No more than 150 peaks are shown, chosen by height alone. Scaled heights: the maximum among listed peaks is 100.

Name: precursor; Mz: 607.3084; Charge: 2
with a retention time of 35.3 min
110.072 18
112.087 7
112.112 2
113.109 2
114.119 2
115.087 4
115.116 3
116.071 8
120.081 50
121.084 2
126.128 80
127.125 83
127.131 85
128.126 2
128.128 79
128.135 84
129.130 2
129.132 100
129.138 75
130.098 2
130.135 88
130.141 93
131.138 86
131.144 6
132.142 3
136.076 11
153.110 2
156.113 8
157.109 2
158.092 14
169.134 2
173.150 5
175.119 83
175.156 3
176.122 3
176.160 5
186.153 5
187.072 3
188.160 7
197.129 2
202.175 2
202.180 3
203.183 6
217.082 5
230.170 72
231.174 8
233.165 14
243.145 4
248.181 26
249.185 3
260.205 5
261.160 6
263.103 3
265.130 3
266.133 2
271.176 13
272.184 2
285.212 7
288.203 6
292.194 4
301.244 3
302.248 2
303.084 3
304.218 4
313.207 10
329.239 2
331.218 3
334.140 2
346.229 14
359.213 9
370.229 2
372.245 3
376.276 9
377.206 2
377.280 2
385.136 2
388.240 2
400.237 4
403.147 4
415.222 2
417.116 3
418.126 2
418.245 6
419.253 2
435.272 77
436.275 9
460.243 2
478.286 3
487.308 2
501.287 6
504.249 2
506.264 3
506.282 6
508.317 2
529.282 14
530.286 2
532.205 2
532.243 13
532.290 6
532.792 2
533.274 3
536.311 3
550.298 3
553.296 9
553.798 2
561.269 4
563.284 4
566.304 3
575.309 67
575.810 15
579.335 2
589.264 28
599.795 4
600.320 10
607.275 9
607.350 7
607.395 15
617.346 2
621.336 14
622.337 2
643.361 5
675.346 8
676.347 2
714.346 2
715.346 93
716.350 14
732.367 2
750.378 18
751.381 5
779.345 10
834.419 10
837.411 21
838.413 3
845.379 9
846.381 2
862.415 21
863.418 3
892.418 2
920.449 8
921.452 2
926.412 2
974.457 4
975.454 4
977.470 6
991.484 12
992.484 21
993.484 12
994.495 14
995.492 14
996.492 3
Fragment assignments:
- y1 +R, 175.119
- y2 +I, 288.203
- y3 +F, 435.272
- y4 +D, 550.298
- y5 +A, 621.336
- y6 +E, 750.378
- y7 +S, 837.411
- b1 +(tmt)-M(ox), 377.206
- b5, 779.345
- b6 +F, 926.412
- y1-18, 157.109
- y1-17, 158.092
- y2-17, 271.176
- y3-17, 418.245
- y4-18, 532.290
- y4-17, 533.274
- y6-18, 732.367
- b2-64, 400.237
- b3-64, 529.282
- b4-64, 600.320
- b5-64, 715.346
- b6-64, 862.415
- prec-64(2+), 575.309
- ADF internal, 334.140
- SEAD internal, 403.147
- immonium R-17, 112.087
- immonium F, 120.081
- intact tag, 230.170
- reporter, 126.128
- reporter, 127.125
- reporter, 127.131
- reporter, 128.126
- reporter, 128.128
- reporter, 128.135
- reporter, 129.130
- reporter, 129.132
- reporter, 129.138
- reporter, 130.135
- reporter, 130.141
- reporter, 131.138
- reporter, 131.144
- immonium F 13C, 121.084
- reporter 13C, 132.142
- y1 13C, 176.122
- intact tag 13C, 231.174
- y3-17 13C, 419.253
- y3 13C, 436.275
- b3-64 13C, 530.286
- prec-64(2+) 13C, 575.810
- y5 13C, 622.337
- b5-64 13C, 716.350
- y6 13C, 751.381
- y7 13C, 838.413
- b6-64 13C, 863.418
Best match: (tmt)-M(ox)SEADFIR
Confidence: 0.99
Elemental formula: C49[13C]4H85N12[15N]O17S; Calculated monoisotopic mass: 1212.6012 Da; Explained intensity: 74%; Bonds covered: 7 of 7; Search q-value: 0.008

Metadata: Sampled organism(s): Plasmodium falciparum. Conditions of this sample: run type: fraction series; material: live cells; treatment: SC83288 dose series and vehicle (DMSO); thermal challenge temperature: 37 °C; TMT channels: 10-point SC83288 concentration range and DMSO; fraction: 8. Protein cleavage by trypsin. Note that the data were acquired on Q Exactive with HCD fragmentation.